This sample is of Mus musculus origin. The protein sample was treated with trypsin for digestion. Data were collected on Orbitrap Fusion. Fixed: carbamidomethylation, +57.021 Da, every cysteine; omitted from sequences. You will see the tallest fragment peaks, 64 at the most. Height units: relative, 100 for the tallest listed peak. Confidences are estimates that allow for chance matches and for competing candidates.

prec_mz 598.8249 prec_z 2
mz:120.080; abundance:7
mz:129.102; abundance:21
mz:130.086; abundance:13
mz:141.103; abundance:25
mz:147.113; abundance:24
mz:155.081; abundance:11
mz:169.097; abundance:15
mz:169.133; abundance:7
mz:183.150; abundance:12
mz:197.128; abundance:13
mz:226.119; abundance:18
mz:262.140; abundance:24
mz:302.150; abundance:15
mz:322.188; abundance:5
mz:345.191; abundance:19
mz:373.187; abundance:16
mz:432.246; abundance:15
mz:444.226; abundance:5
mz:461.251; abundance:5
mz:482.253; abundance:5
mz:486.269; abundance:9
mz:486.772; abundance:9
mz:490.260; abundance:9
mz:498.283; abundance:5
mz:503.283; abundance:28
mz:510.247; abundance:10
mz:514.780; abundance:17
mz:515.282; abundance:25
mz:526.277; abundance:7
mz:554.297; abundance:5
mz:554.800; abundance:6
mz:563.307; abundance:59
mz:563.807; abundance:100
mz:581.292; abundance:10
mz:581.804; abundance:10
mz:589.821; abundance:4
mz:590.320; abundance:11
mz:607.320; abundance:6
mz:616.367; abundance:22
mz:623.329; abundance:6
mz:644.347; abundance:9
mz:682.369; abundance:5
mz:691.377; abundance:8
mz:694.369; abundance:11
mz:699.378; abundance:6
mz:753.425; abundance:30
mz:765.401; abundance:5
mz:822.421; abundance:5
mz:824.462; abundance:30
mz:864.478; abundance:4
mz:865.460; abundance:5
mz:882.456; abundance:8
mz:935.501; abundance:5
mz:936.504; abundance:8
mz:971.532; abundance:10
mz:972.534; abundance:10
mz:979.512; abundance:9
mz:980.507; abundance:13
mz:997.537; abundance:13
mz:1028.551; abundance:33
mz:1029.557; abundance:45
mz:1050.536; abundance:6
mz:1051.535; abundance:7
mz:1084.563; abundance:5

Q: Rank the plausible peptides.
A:
- APGFAHLAGLDK (prob. 99%)

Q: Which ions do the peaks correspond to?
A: [(120.080, "imm F"), (129.102, "y(1)-H2O"), (130.086, "y(1)-NH3"), (141.103, "a(2)"), (147.113, "y(1)"), (155.081, "internal-PG"), (169.097, "b(2)"), (226.119, "b(3)"), (262.140, "y(2)"), (302.150, "internal-PGF"), (322.188, "internal-AHL"), (345.191, "a(4)"), (373.187, "b(4)"), (432.246, "y(4)"), (444.226, "b(5)"), (486.269, "y(9)^2"), (486.772, "y(9)^2 M+1"), (503.283, "y(5)"), (510.247, "internal-PGFAH"), (514.780, "y(10)^2"), (554.297, "y(11)-H2O^2"), (554.800, "y(11)-H2O^2 M+1"), (563.307, "y(11)^2"), (589.821, "prec-H2O^2"), (616.367, "y(6)"), (623.329, "internal-PGFAHL"), (694.369, "b(7)"), (753.425, "y(7)"), (765.401, "b(8)"), (822.421, "b(9)"), (824.462, "y(8)"), (971.532, "y(9)"), (972.534, "y(9) M+1"), (1028.551, "y(10)"), (1050.536, "b(11)"), (1051.535, "b(11) M+1")]

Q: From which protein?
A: NADH dehydrogenase [ubiquinone] iron-sulfur protein 2, mitochondrial (Ndufs2, Q91WD5), residues 426 to 437.